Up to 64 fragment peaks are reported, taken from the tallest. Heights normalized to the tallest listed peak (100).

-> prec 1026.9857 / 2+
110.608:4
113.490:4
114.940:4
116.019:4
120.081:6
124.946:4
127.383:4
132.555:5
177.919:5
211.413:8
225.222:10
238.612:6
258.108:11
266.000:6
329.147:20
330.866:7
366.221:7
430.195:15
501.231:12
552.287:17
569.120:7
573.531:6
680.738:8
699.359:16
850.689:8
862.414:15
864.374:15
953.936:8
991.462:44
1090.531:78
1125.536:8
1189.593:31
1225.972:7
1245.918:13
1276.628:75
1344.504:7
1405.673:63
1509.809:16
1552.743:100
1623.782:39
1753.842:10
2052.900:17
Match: TAQEAFESVVEYFGENPK[+8.0142] - 0.99
Modified residues: a heavy SILAC label on K18
Formula: C86[13C]6H133N19[15N]2O32
Explained intensity: 75%
Protein match: Formin-like protein 1 (FMNL1, O95466)
Labelled peaks: 1552.743 [y13], 1090.531 [y9], 1276.628 [y11], 1405.673 [y12], 991.462 [y8], 1623.782 [y14], 1189.593 [y10], 329.147 [int. AQE], 552.287 [y5], 699.359 [y6], 864.374 [b8], 862.414 [y7], 430.195 [b4], 501.231 [b5], 258.108 [int. QE], 366.221 [y3], 120.081 [Imm-F]

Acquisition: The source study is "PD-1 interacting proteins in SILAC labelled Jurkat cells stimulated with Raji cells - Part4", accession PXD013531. The material is from Homo sapiens. Sample details: strain: Jurkat T cells with heavy-labelled Raji B cells; material: PD-1-OST affinity-purified complexes from cell lysate; extract: Strep-Tactin affinity purification. Peptides were produced with trypsin as the protease. The peptides were measured on Orbitrap Fusion Lumos. The peak lists were processed by MaxQuant, which moves fragments of known charge to their 1+ m/z.